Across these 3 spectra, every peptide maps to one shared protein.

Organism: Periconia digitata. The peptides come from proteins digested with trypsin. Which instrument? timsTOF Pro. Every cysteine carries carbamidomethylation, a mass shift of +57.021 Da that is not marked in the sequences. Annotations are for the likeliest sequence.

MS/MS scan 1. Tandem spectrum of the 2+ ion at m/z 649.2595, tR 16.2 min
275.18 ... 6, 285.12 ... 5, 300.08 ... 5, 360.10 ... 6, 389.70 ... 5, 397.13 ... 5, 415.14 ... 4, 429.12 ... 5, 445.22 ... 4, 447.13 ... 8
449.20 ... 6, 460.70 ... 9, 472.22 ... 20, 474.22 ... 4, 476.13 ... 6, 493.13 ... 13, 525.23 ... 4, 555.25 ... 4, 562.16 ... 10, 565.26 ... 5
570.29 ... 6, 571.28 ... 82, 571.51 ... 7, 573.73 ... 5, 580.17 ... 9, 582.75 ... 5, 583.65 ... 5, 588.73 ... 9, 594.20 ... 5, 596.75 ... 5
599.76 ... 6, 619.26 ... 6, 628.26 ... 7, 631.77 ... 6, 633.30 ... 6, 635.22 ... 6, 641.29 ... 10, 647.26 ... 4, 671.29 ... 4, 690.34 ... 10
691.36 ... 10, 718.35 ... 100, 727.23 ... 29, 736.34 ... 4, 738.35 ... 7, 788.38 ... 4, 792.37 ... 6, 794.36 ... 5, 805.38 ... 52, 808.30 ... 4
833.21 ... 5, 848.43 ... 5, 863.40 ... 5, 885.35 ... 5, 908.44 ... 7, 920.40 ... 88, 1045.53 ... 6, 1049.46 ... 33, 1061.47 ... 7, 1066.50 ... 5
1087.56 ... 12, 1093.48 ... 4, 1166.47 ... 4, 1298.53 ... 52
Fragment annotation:
m/z 493.13: y4
m/z 580.17: y5 +S
m/z 727.23: y6 +F
m/z 472.22: b4
m/z 571.28: b5 +V
m/z 718.35: b6 +F
m/z 805.38: b7 +S
m/z 920.40: b8 +D
m/z 460.70: b8^2+
m/z 1049.46: b9 +E
m/z 525.23: b9^2+
m/z 582.75: b10^2+ +D
m/z 360.10: y3-H2O
m/z 562.16: y5-H2O
m/z 808.30: y7-H2O
m/z 573.73: b10-H2O^2+
m/z 449.20: VFSD internal
Best candidate: RGEEVFSDEDD
Confidence in the match: 99%

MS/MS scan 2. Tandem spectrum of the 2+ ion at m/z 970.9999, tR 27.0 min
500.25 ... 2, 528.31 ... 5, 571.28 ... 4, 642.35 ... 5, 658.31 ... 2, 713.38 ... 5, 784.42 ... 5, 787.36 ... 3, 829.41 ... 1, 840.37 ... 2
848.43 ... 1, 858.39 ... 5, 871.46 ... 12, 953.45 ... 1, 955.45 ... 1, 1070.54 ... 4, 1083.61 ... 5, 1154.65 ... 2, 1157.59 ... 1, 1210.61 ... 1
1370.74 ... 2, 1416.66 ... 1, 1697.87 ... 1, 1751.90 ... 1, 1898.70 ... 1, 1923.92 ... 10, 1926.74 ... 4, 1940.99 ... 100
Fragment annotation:
m/z 528.31: y5
m/z 642.35: y6 +N
m/z 713.38: y7 +A
m/z 784.42: y8 +A
m/z 871.46: y9 +S
m/z 1083.61: y11 +IV
m/z 1154.65: y12 +A
m/z 1370.74: y14 +SE
m/z 1697.87: y17 +QQA
m/z 500.25: b5
m/z 571.28: b6 +A
m/z 658.31: b7 +S
m/z 787.36: b8 +E
m/z 858.39: b9 +A
m/z 1070.54: b11 +IV
m/z 1157.59: b12 +S
m/z 1751.90: y18-NH3
m/z 840.37: b9-H2O
m/z 953.45: b10-H2O
m/z 1210.61: b13-H2O
m/z 1940.99: prec
Best candidate: TAAQQASEAIVSAANPNAVK
Confidence in the match: 99%

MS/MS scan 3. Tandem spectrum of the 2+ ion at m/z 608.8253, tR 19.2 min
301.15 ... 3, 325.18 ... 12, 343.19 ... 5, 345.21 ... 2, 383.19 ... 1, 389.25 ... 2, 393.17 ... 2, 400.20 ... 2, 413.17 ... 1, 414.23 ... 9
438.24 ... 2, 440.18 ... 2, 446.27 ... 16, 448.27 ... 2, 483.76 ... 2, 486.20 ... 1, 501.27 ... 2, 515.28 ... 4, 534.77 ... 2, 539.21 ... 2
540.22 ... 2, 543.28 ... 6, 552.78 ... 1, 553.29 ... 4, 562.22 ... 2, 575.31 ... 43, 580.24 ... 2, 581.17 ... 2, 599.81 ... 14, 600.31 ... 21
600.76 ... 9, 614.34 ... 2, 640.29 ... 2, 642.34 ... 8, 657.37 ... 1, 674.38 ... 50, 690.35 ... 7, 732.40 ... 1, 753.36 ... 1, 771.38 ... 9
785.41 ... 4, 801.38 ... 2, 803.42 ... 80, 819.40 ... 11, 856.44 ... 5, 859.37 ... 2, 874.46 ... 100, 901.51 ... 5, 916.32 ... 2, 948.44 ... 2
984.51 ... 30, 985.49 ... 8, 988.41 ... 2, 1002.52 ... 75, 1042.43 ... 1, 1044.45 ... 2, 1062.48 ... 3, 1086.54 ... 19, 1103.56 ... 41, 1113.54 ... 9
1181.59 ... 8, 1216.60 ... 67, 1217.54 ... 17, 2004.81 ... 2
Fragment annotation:
m/z 389.25: y3 +TLR
m/z 446.27: y4 +G
m/z 575.31: y5 +E
m/z 674.38: y6 +V
m/z 803.42: y7 +E
m/z 874.46: y8 +A
m/z 1002.52: y9 +Q
m/z 1103.56: y10 +T
m/z 343.19: b3 +ITQ
m/z 414.23: b4 +A
m/z 543.28: b5 +E
m/z 642.34: b6 +V
m/z 771.38: b7 +E
m/z 785.41: y7-H2O
m/z 856.44: y8-H2O
m/z 984.51: y9-H2O
m/z 985.49: y9-NH3
m/z 1086.54: y10-NH3
m/z 325.18: b3-H2O
m/z 753.36: b7-H2O
m/z 515.28: a5
m/z 614.34: a6
m/z 599.81: prec-H2O^2+
m/z 600.31: prec-NH3^2+
Best candidate: ITQAEVEGTLR
Confidence in the match: 99%

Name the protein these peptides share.
Elongation factor 3 (PDIGIT_LOCUS7130, A0A9W4UFS0).

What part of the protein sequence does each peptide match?
TAAQQASEAIVSAANPNAVK (124-143), ITQAEVEGTLR (536-546), RGEEVFSDEDD (1050-1060).

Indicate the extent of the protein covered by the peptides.
They cover 4% of the protein, 42 of its 1060 residues.